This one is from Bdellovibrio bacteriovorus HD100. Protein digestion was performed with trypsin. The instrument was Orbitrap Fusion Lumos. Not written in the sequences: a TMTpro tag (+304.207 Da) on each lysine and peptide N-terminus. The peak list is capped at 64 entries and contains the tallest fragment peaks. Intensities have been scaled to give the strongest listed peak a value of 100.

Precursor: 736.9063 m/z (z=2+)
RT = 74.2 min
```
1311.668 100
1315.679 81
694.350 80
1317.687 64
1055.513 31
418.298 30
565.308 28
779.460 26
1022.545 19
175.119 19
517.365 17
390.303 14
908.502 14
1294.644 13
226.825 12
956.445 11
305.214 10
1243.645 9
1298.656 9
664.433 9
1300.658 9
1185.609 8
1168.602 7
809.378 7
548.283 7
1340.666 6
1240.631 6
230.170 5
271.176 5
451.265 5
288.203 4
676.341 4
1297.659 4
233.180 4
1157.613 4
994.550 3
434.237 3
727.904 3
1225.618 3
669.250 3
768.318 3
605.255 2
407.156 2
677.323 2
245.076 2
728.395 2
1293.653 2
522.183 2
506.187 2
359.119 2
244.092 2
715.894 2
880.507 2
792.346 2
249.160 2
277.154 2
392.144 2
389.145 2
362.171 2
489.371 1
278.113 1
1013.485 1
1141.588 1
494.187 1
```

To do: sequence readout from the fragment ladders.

A precursor at m/z 736.9063 with charge 2+ means a neutral mass of 1471.798 Da.

From the C-terminus, the y series, with water plus one proton (19.018) as its origin:
y1 175.119: +156.101 = R
y2 288.203: +113.084 = L/I
y3 451.265: +163.062 = Y
y4 565.308: +114.043 = N
y5 694.350: +129.042 = E
y6 809.378: +115.028 = D
y7 956.445: +147.067 = F
y8 1055.513: +99.068 = V
Remaining mass between the last y ion and MH+: 417.29 = L/I with the terminal +304.21

With a proton (1.007) as the starting point, the b ladder from the N-terminus reads:
b1 418.298: +417.291 = L/I with the terminal +304.21
b2 517.365: +99.067 = V
b3 664.433: +147.068 = F
b4 779.460: +115.027 = D
b5 908.502: +129.042 = E
b6 1022.545: +114.043 = N
b7 1185.609: +163.064 = Y
Remaining mass between the last b ion and MH+ - H2O: 269.19 = a gap that could be L/I + R

Sequence matched: IVFDENYIR (theoretical mass 1471.800 Da). The steps do not tell L from I, so the letters chosen there are not shown by the ladders.

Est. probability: 0.99
Peak assignments:
ion	m/z
y1	175.119
int. EN	244.092
int. DE	245.076
int. YI-CO	249.160
y2-NH3	271.176
int. YI	277.154
int. NY	278.113
y2	288.203
intact tag	305.214
int. DEN	359.119
int. VFD	362.171
int. ENY-H2O	389.145
a1	390.303
int. FDE	392.144
int. ENY	407.156
b1	418.298
y3-NH3	434.237
y3	451.265
a2	489.371
int. FDEN	506.187
b2	517.365
int. DENY	522.183
y4-NH3	548.283
y4	565.308
b3	664.433
y5-H2O	676.341
y5-NH3	677.323
y5	694.350
prec-H2O^2	727.904
prec-NH3^2	728.395
b4	779.460
y6-NH3	792.346
y6	809.378
a5	880.507
b5	908.502
y7	956.445
a6	994.550
b6	1022.545
y8	1055.513
a7	1157.613
b7	1185.609